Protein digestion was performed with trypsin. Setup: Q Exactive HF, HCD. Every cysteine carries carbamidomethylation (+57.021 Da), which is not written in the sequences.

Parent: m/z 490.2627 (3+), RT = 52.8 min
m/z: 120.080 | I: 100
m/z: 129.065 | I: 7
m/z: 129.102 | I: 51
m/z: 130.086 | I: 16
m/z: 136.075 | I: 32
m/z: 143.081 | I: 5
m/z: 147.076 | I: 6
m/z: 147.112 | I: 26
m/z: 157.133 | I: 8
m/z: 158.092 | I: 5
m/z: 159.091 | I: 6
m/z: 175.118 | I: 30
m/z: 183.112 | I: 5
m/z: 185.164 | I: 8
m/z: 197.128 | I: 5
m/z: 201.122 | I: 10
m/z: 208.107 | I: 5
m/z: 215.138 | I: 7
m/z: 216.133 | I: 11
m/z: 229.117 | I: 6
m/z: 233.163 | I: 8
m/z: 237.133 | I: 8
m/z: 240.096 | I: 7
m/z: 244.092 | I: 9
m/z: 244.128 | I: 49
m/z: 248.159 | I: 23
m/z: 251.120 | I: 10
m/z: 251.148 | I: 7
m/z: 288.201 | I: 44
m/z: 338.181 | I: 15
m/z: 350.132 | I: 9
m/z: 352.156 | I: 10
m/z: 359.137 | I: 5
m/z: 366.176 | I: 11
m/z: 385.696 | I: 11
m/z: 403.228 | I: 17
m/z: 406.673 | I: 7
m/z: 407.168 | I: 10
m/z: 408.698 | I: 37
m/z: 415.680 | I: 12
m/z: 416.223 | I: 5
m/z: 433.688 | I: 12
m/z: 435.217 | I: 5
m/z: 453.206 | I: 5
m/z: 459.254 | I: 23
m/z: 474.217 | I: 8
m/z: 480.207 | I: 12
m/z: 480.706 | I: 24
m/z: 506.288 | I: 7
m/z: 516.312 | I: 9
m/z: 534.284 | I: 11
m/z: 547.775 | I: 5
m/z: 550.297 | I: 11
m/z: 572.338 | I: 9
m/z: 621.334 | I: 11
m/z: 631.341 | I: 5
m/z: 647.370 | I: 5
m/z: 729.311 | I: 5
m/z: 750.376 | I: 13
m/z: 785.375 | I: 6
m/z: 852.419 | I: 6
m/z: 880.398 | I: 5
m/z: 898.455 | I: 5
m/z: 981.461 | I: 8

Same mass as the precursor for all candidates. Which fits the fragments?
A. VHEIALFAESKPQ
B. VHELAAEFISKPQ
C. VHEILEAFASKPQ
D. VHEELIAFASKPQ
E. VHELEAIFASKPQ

It is B, VHELAAEFISKPQ. Number of matched b and y ions: 6 for A, 9 for B, 5 for C, 5 for D and 5 for E.

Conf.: confident, 99%
Explained peaks: 120.080 immonium F, 244.128 y2+, 459.254 y4+, 338.181 a3+, 750.376 b7+, 366.176 b3+, 550.297 b5+, 621.334 b6+, 572.338 y5+, 237.133 b2+, 129.065 y1-H2O+, 147.076 y1+